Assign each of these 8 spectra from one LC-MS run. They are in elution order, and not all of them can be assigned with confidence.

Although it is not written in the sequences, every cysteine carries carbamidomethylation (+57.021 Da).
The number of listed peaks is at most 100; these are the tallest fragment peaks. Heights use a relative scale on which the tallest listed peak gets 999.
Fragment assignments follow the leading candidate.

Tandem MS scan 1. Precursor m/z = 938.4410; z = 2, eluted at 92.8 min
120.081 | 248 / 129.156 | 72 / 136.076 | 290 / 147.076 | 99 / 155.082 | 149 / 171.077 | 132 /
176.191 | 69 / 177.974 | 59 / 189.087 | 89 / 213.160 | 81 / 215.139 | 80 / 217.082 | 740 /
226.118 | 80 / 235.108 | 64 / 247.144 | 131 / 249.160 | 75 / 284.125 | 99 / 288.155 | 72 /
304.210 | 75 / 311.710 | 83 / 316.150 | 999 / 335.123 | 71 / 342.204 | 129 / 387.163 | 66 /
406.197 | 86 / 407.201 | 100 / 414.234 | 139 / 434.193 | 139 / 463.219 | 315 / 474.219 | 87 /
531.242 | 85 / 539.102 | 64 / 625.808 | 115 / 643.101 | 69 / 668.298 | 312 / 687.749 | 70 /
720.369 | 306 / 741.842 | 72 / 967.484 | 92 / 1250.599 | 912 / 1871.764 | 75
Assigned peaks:
* 316.150 = b3
* 1250.599 = y13
* 217.082 = b2
* 463.219 = b4
* 668.298 = y7
* 136.076 = imm(Y)
* 120.081 = imm(F)
* 155.082 = internal PG
* 247.144 = internal VF
* 625.808 = y13++
* 284.125 = internal PGE
* 967.484 = y10
* 189.087 = a2
* 474.219 = y5
* 531.242 = y6
* 288.155 = a3
Rank 1: SEVFYPGETVVHGPGEAT (probable)
Intensity explained: 67%
From protein: Sigma non-opioid intracellular receptor 1 (SIGMAR1, Q99720)
Taxon: Homo sapiens

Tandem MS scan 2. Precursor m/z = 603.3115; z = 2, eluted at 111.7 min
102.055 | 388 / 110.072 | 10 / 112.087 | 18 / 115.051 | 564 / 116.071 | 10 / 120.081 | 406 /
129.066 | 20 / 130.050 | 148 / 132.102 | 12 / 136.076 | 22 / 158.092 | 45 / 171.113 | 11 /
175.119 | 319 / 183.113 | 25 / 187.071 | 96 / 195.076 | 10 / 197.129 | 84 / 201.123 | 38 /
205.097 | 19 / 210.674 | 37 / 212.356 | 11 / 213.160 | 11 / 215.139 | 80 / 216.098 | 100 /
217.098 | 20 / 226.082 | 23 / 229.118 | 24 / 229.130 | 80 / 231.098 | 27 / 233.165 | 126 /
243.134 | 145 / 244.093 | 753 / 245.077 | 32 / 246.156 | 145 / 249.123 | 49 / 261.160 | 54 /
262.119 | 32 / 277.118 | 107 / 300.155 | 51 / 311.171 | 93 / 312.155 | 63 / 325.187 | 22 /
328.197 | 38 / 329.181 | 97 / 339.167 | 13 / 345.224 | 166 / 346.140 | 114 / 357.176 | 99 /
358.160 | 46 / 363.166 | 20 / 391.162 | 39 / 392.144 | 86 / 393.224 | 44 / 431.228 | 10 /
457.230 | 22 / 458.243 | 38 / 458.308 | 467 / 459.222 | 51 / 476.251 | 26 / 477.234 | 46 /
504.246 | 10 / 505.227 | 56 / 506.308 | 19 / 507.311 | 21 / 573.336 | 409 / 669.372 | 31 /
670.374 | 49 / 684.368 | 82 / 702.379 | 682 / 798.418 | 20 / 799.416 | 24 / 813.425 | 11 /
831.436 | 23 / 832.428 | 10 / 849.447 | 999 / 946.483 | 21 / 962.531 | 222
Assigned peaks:
* 849.447 = y7
* 244.093 = b3
* 702.379 = y6
* 115.051 = b2
* 458.308 = y4
* 573.336 = y5
* 120.081 = imm(F)
* 102.055 = imm(E)
* 175.119 = y1
* 962.531 = y8
* 345.224 = y3
* 246.156 = y2
* 243.134 = internal EL
* 233.165 = internal LF-CO
* 277.118 = internal FE
* 216.098 = a3
* 357.176 = b4
* 329.181 = a4
* 187.071 = internal GE
* 392.144 = internal FED
* 684.368 = y6-H2O
* 229.130 = y2-NH3
* 215.139 = internal EL-CO
* 505.227 = internal LFED
* 261.160 = internal LF
* 300.155 = internal GEL
* 249.123 = internal FE-CO
* 358.160 = internal EDI
* 158.092 = y1-NH3
* 201.123 = internal DI-CO
* 328.197 = y3-NH3
* 245.077 = internal ED
* 476.251 = a5
* 229.118 = internal DI
* 226.082 = b3-H2O
* 831.436 = y7-H2O
* 457.230 = internal EDIV
* 112.087 = imm(R-NH3)
* 339.167 = b4-H2O
* 171.113 = internal VA
* 213.160 = internal IV
* 832.428 = y7-NH3
* 504.246 = b5
Rank 1: GGELFEDIVAR (confident)
Intensity explained: 86%

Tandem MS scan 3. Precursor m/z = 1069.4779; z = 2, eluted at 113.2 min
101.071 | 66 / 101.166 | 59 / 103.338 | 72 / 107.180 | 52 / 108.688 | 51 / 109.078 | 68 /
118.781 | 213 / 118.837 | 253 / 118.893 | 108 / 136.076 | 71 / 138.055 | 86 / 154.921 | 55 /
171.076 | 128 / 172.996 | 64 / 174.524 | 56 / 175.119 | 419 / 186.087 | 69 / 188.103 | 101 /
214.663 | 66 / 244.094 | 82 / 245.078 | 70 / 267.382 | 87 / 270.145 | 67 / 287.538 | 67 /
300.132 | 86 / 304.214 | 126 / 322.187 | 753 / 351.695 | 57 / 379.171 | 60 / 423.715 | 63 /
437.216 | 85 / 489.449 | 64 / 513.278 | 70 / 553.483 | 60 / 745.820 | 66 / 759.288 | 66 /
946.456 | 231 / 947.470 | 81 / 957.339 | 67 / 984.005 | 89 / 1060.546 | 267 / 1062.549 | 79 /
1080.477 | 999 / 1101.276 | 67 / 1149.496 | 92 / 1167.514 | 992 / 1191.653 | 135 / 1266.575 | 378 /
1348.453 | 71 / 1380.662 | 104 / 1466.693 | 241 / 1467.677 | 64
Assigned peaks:
* 1080.477 = y9
* 1167.514 = y10
* 322.187 = y2
* 175.119 = y1
* 1266.575 = y11
* 1466.693 = y13
* 1149.496 = y10-H2O
* 300.132 = internal GGGQ
* 437.216 = y3
* 244.094 = b3
* 245.078 = internal DE
* 186.087 = internal GQ
* 101.071 = a2
* 759.288 = b9
Rank 1: AGDEGGGQSLVSPGSCLEDFR (probable)
Intensity explained: 55%
From protein: Collagen alpha-2(IV) chain (COL4A2, P08572)
Taxon: Homo sapiens

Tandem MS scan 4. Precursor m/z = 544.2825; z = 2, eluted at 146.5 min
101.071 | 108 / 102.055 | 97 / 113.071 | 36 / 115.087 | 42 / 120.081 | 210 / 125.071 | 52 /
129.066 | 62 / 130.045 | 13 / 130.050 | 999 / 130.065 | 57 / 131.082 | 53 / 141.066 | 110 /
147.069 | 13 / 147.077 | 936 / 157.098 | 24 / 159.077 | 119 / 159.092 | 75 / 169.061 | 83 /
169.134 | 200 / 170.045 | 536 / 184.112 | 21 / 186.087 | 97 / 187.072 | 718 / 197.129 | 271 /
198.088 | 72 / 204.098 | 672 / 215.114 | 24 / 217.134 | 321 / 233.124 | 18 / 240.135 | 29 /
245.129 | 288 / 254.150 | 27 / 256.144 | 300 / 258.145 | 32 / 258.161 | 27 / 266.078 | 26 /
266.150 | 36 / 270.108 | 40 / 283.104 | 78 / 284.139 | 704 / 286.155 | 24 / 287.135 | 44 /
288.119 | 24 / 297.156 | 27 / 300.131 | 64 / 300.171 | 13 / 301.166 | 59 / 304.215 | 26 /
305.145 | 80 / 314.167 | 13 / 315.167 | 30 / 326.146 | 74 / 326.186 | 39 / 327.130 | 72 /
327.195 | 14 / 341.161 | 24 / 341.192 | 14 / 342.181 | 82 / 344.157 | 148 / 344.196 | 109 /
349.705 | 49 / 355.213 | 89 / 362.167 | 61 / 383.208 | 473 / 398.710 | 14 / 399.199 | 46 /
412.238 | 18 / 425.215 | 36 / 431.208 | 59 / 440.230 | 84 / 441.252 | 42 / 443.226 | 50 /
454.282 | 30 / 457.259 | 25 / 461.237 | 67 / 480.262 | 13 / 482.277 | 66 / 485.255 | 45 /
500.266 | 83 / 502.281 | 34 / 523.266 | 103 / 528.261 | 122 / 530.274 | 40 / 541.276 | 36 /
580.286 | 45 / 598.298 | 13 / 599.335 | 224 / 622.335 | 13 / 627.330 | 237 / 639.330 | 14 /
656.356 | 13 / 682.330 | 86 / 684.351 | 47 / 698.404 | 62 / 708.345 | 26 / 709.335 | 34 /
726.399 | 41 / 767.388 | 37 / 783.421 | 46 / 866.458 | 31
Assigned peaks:
* 130.050 = y1-NH3
* 147.077 = y1
* 187.072 = y2-NH3
* 284.139 = internal PW
* 204.098 = y2
* 383.208 = internal PWV
* 217.134 = internal PF-CO
* 256.144 = internal PW-CO
* 245.129 = internal PF
* 197.129 = b2
* 627.330 = b5
* 599.335 = a5
* 120.081 = imm(F)
* 169.134 = a2
* 344.157 = y4-H2O
* 528.261 = internal PFPW
* 159.077 = internal GT
* 141.066 = internal GT-H2O
* 344.196 = b3
* 101.071 = imm(Q)
* 186.087 = y2-H2O
* 440.230 = internal PWVG
* 342.181 = internal PFP
* 305.145 = y3
* 159.092 = imm(W)
* 461.237 = y5
* 698.404 = a6
* 129.066 = y1-H2O
* 362.167 = y4
* 431.208 = internal FPW
* 131.082 = internal GT-CO
* 443.226 = y5-H2O
* 684.351 = internal PFPWVG
* 783.421 = b7
* 287.135 = y3-H2O
* 441.252 = b4
* 726.399 = b6
* 530.274 = internal FPWV
* 326.186 = b3-H2O
* 541.276 = internal PWVGT
* 258.145 = internal VGT
* 866.458 = b8-H2O
* 315.167 = internal VGTG
* 240.135 = internal VGT-H2O
* 258.161 = internal WV-CO
* 288.119 = y3-NH3
* 286.155 = internal WV
* 157.098 = internal VG
* 598.298 = internal PWVGTG
Rank 1: VPFPWVGTGQ (confident)
Intensity explained: 77%
From protein: Olfactomedin-like protein 3 (OLFML3, Q9NRN5)
Taxon: Homo sapiens

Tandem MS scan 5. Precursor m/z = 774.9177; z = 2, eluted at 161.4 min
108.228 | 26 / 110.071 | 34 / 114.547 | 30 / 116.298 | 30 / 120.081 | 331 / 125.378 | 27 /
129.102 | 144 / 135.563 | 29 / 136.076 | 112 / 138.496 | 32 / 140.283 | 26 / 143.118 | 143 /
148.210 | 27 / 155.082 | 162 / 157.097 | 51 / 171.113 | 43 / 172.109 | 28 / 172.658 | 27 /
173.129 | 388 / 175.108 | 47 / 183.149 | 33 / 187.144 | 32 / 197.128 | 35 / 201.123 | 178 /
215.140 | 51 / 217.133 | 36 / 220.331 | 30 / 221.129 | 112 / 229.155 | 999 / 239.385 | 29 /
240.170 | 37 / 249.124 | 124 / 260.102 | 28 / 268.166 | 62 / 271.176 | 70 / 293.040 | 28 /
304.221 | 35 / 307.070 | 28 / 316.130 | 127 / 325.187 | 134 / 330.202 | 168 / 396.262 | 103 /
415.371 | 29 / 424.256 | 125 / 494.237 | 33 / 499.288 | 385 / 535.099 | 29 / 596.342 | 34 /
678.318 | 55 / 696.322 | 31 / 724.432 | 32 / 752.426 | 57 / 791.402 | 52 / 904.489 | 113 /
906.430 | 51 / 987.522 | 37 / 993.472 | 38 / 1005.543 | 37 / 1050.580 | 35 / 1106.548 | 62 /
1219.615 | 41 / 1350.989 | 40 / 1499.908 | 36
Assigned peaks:
* 229.155 = y2
* 173.129 = a2
* 201.123 = b2
* 330.202 = y3
* 1106.548 = b10
* 678.318 = internal PSNLEH
* 993.472 = b9
* 110.071 = imm(H)
* 494.237 = internal NLEH
Rank 1: SLDPSNLEHLITPL (possible)

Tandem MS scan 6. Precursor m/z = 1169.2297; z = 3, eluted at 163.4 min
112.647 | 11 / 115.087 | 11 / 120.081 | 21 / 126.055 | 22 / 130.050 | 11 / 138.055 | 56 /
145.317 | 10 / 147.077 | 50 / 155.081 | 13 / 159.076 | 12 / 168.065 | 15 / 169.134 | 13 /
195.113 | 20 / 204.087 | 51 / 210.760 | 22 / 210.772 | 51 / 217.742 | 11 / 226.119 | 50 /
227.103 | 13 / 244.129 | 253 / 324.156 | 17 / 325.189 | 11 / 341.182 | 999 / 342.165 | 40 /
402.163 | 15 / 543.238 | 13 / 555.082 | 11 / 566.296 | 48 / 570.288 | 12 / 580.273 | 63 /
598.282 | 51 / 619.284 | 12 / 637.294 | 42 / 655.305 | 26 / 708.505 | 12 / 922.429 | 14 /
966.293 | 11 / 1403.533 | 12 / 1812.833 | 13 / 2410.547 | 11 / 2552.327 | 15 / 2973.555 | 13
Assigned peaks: none made
Rank 1: no reliable match

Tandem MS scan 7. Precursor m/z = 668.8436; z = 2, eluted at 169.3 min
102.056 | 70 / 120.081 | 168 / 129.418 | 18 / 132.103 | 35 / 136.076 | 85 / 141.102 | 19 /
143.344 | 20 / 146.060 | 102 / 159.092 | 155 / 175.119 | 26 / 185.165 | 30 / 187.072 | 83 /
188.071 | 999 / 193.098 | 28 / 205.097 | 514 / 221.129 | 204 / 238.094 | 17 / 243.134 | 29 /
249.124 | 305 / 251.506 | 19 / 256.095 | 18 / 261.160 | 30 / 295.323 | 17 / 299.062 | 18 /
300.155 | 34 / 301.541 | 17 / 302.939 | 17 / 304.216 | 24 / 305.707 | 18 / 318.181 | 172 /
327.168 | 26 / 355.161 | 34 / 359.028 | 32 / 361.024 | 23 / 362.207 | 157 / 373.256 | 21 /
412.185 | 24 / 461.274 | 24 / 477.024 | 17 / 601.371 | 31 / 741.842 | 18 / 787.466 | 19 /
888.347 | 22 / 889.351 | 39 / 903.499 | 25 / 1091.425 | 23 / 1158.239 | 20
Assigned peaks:
* 205.097 = y1
* 249.124 = b2
* 221.129 = a2
* 318.181 = y2
* 120.081 = imm(F)
* 362.207 = b3
* 159.092 = imm(W)
* 187.072 = internal GE
* 102.056 = imm(E)
* 300.155 = internal GEL
* 261.160 = internal FL
* 243.134 = internal EL
* 461.274 = b4
Rank 1: TFLVESGVGELW (likely)

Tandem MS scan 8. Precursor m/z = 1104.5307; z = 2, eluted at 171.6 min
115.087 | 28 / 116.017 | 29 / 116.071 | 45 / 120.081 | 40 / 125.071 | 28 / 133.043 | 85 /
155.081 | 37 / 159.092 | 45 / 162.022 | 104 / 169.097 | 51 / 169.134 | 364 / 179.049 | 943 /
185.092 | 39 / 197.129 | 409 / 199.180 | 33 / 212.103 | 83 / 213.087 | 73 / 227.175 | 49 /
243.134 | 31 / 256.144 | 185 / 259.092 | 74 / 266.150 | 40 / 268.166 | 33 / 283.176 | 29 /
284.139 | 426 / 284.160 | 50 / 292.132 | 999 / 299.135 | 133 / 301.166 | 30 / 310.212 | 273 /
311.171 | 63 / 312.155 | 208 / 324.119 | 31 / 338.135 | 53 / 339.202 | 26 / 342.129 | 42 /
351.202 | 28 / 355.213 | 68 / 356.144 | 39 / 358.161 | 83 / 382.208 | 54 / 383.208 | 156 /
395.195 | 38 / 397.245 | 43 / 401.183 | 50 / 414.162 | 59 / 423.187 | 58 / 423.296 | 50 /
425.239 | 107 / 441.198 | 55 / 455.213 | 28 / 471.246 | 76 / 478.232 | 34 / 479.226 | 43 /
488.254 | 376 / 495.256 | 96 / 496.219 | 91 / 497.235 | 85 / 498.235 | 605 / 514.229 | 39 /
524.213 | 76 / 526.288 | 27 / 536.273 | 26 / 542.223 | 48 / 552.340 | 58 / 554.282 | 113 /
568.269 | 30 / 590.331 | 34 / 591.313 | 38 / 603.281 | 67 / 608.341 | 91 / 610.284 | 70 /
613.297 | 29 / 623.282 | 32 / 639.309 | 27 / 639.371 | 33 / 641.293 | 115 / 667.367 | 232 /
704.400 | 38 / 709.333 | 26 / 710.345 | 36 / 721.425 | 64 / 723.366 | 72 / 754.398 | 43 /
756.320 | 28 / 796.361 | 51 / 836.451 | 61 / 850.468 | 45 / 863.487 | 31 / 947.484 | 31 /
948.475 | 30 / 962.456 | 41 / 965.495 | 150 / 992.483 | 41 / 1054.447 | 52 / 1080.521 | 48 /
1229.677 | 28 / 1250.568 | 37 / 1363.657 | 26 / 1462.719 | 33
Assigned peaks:
* 292.132 = y2
* 179.049 = y1
* 498.235 = internal PWVD
* 488.254 = y4
* 310.212 = internal PVL
* 667.367 = internal PVLLED
* 312.155 = internal VDP
* 383.208 = internal PWV
* 299.135 = internal PNS
* 641.293 = b5
* 425.239 = internal DPVL
* 495.256 = internal PNSPV
* 608.341 = internal PNSPVL
* 133.043 = imm(C(cam))
* 358.161 = internal LED
* 471.246 = internal LLED
* 524.213 = b4-H2O
* 259.092 = b2
* 603.281 = y5
* 414.162 = internal DPNS
* 552.340 = internal PVLLE
* 441.198 = internal EDPV
* 338.135 = b3-H2O
* 1054.447 = b9
* 423.296 = internal PVLL
* 284.160 = internal SPV
* 401.183 = internal WVD
* 542.223 = b4
* 159.092 = imm(W)
* 397.245 = internal SPVL
* 342.129 = internal EDP
* 266.150 = internal SPV-H2O
* 514.229 = a4
* 356.144 = b3
* 1250.568 = b11
* 623.282 = b5-H2O
* 324.119 = internal EDP-H2O
* 613.297 = a5
* 455.213 = internal LEDP
* 756.320 = b6
* 1363.657 = b12
* 709.333 = internal PWVDPN
Rank 1: EEPWVDPNSPVLLEDPVLC (confident)
Intensity explained: 59%

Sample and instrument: Sample species: Homo sapiens. Sample details: material: brain microvessels; extract: tryptic peptides (FASP). The proteins were cleaved with trypsin. Fragmentation: HCD; instrument: Q Exactive HF.